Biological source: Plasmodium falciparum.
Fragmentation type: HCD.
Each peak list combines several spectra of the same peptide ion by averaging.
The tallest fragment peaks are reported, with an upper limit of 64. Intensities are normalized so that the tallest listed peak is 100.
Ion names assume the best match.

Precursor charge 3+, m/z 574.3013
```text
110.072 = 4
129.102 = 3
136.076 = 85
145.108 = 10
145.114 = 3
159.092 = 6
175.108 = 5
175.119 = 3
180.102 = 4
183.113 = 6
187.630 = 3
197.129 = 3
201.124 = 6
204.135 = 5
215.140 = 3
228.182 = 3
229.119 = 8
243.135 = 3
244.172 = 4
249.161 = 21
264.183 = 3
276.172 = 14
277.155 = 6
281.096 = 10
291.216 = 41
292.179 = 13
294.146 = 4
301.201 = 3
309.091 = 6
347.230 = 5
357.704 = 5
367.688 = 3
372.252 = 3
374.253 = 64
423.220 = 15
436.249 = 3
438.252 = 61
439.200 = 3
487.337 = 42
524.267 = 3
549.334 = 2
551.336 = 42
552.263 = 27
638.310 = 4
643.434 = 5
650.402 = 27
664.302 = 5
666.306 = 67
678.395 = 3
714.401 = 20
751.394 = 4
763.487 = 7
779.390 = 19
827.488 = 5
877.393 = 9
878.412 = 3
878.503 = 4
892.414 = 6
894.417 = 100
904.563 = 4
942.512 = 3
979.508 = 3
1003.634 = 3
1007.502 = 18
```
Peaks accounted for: 136.076 Imm-Y, 145.108 tag ion, 201.124 LD-CO internal, 229.119 LD internal, 244.172 y3-CH4SO^2, 249.161 LY-CO internal, 264.183 a1, 276.172 y3^2, 277.155 LY internal, 291.216 y1, 292.179 b1, 357.704 y4^2, 374.253 y2-CH4SO, 423.220 b2, 438.252 y2, 487.337 y3-CH4SO, 524.267 a3, 551.336 y3, 552.263 b3, 638.310 a4, 650.402 y4-CH4SO, 666.306 b4, 714.401 y4, 751.394 a5, 763.487 y5-CH4SO, 779.390 b5, 827.488 y5, 877.393 b6-NH3, 878.503 y6-CH4SO, 894.417 b6, 942.512 y6, 979.508 a7, 1007.502 b7
Candidates:
* (itraq4)-FMENLDLYIM(ox)K(itraq4) (prob. 0.99)
PTMs: an iTRAQ 4-plex tag on the N-terminus, oxidation on M10 and an iTRAQ 4-plex tag on K11
Theoretical neutral mass: 1719.8819 Da
Bonds covered: 10 of 10